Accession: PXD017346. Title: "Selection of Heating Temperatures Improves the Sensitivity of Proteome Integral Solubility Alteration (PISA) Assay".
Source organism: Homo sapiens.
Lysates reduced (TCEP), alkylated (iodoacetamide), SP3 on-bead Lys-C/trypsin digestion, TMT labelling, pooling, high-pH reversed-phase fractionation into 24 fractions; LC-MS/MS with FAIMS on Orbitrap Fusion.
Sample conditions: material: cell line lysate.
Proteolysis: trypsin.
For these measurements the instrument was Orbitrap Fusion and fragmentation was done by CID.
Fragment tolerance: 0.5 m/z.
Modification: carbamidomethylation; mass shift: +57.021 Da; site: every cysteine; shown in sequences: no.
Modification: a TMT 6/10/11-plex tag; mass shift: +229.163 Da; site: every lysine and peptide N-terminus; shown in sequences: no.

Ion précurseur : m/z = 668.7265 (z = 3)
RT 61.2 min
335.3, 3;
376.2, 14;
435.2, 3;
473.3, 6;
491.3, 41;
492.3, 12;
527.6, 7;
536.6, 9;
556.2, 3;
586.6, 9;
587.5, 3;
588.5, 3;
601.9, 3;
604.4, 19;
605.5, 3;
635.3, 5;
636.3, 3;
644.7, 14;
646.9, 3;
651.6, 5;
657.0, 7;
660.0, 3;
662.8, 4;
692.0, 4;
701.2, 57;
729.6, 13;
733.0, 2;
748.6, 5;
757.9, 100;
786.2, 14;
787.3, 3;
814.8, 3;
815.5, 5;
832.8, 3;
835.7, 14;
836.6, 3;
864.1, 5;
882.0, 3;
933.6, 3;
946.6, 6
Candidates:
1. VVQLSDSLTDLLDK 90%
Modifications: only the fixed ones; Error: +1.0 ppm; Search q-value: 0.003; Source protein: Kit ligand (KITLG, P21583); Position in protein: 74-87; Taxon: Homo sapiens; Termini: one end was not made by the enzyme; Stretches of unproven order: V1-Q3, L4-L8
Marked peaks:
335.3, 3 "?";
376.2, 14 "y1";
435.2, 3 "?";
473.3, 6 "y2-H2O";
491.3, 41 "y2";
492.3, 12 "y2 M+1";
527.6, 7 "?";
536.6, 9 "b8 2+";
556.2, 3 "b3";
586.6, 9 "b9 2+";
587.5, 3 "?";
588.5, 3 "?";
601.9, 3 "?";
604.4, 19 "y3";
605.5, 3 "y3 M+1";
635.3, 5 "?";
636.3, 3 "?";
644.7, 14 "b10 2+";
646.9, 3 "?";
651.6, 5 "?";
657.0, 7 "?";
660.0, 3 "?";
662.8, 4 "?";
692.0, 4 "?";
701.2, 57 "b11 2+";
729.6, 13 "?";
733.0, 2 "?";
748.6, 5 "?";
757.9, 100 "b12 2+";
786.2, 14 "?";
787.3, 3 "?";
814.8, 3 "?";
815.5, 5 "?";
832.8, 3 "?";
835.7, 14 "?";
836.6, 3 "?";
864.1, 5 "?";
882.0, 3 "?";
933.6, 3 "y6";
946.6, 6 "?"